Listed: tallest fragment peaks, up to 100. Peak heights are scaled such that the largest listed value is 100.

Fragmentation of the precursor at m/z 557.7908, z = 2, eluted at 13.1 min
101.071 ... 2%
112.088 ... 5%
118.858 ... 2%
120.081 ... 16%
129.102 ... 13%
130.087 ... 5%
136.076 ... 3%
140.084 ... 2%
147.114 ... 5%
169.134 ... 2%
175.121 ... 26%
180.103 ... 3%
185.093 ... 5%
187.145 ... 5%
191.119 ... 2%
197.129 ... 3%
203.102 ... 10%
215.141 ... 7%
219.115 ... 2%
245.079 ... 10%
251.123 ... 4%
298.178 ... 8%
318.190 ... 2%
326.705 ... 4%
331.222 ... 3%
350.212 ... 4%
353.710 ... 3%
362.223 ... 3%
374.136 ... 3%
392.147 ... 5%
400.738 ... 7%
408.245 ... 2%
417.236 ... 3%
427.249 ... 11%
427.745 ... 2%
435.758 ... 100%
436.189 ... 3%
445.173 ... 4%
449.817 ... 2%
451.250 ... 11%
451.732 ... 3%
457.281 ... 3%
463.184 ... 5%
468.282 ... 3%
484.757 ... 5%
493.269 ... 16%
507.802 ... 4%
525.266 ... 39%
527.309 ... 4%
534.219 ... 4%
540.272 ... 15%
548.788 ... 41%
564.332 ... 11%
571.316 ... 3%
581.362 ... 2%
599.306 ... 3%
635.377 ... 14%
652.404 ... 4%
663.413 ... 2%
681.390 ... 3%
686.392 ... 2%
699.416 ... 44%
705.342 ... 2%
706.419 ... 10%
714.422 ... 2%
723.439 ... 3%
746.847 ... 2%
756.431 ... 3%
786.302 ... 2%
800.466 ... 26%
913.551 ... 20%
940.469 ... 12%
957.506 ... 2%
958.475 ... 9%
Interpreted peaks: 112.088 -> imm R-NH3; 120.081 -> imm F; 175.121 -> y1; 191.119 -> FA-CO internal; 219.115 -> FA internal; 245.079 -> b2; 318.190 -> y5-NH3²⁺; 326.705 -> y5²⁺; 331.222 -> y2; 353.710 -> y6-NH3²⁺; 362.223 -> y6²⁺; 374.136 -> b3-H2O; 392.147 -> b3; 427.249 -> y7-NH3²⁺; 435.758 -> y7²⁺; 445.173 -> b4-H2O; 451.250 -> y3-NH3; 463.184 -> b4; 468.282 -> y3; 484.757 -> y8-NH3²⁺; 493.269 -> y8²⁺; 534.219 -> b5; 548.788 -> prec-H2O²⁺; 581.362 -> y4; 635.377 -> y5-NH3; 652.404 -> y5; 706.419 -> y6-NH3; 723.439 -> y6; 940.469 -> b8
Best candidate: EDFAALHRR - 99%
Formula: C48H75N17O14
Calculated monoisotopic mass: 1113.5679 Da
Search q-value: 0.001
Measured neutral mass: 1113.567 Da
Termini: one end was not made by the enzyme
Order not fixed by the main ion series: none

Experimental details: Sample organism: Desulfofundulus sp. TPOSR. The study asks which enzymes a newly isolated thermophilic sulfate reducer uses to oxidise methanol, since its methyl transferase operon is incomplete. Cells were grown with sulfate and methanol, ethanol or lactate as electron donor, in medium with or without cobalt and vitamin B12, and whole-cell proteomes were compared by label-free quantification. Experimental condition: strain: TPOSR (DSM 110707); genome: GCF_011393055.1; material: cells; treatment: lactate (20 mM) as electron donor; time: mid-exponential phase. Proteins were cut into peptides with trypsin. Fragmentation by HCD; spectra measured on Orbitrap Exploris 480.